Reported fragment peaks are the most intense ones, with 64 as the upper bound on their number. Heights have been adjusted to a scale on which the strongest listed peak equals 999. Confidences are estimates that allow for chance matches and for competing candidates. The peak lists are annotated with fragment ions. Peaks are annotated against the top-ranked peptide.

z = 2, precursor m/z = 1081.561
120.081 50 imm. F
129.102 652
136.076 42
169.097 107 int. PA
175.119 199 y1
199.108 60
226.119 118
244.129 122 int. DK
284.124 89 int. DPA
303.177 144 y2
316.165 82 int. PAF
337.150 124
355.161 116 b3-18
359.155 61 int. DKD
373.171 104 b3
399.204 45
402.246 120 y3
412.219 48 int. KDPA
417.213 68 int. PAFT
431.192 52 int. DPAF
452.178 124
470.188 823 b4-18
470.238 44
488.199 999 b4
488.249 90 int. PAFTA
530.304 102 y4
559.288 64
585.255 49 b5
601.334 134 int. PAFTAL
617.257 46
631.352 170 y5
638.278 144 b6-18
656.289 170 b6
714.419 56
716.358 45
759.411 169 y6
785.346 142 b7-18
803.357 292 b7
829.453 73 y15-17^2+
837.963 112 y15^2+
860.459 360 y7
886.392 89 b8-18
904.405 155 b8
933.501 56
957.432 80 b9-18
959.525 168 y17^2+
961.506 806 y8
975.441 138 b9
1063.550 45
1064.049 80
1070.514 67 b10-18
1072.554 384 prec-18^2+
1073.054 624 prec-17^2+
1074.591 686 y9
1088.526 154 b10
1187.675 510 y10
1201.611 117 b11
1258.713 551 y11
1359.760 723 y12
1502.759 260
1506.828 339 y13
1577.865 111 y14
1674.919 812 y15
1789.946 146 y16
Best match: EDKDPAFTALLTTQTQVQR (firm)
PTMs: none | Elemental formula: C93H152N26O33 | Backbone bonds with an ion: 17 of 18 | Source protein: Cysteine-rich secretory protein 3 (CRISP3, P54108) | Species: Homo sapiens | Order taken from the database: E1-D2

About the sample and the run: The biological material was derived from Homo sapiens. Fragmentation = HCD.